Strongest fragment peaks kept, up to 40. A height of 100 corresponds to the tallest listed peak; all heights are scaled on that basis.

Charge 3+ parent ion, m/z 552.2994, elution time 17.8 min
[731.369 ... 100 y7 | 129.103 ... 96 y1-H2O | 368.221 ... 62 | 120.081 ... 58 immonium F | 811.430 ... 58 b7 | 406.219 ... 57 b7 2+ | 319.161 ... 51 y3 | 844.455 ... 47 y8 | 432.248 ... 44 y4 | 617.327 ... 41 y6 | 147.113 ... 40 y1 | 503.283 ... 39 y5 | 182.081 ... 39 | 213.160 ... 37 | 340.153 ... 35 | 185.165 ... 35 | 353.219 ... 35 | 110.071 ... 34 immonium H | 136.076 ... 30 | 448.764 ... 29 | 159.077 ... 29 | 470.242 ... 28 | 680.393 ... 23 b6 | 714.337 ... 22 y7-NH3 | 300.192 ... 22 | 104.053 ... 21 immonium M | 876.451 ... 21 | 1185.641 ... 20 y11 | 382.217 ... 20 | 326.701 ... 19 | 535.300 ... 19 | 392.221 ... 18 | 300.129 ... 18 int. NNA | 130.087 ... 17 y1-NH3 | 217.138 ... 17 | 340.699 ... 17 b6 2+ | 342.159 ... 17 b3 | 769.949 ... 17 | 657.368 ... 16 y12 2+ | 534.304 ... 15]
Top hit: FGHKPLMINNAIGDK (prob. 0.99)
Mass error: +6.2 ppm; Matched intensity: 61%; Bonds covered: 10 of 14; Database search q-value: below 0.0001; Source protein: Conserved hypothetical archaeal protein (MMP0312, Q6M0F9); Protein positions: 21-35; Precursor neutral mass: 1653.876 Da

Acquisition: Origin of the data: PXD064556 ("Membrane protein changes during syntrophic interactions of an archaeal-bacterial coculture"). The study's record names Nitratidesulfovibrio vulgaris str. Hildenborough and Methanococcus maripaludis S2. Sample conditions: treatment: monoculture; material: whole cells; medium: CCMA medium, anaerobic, 37 °C; time: stationary phase. Cleaved with trypsin. Mass spectrometer: Orbitrap Exploris 480. Fragmentation method: HCD.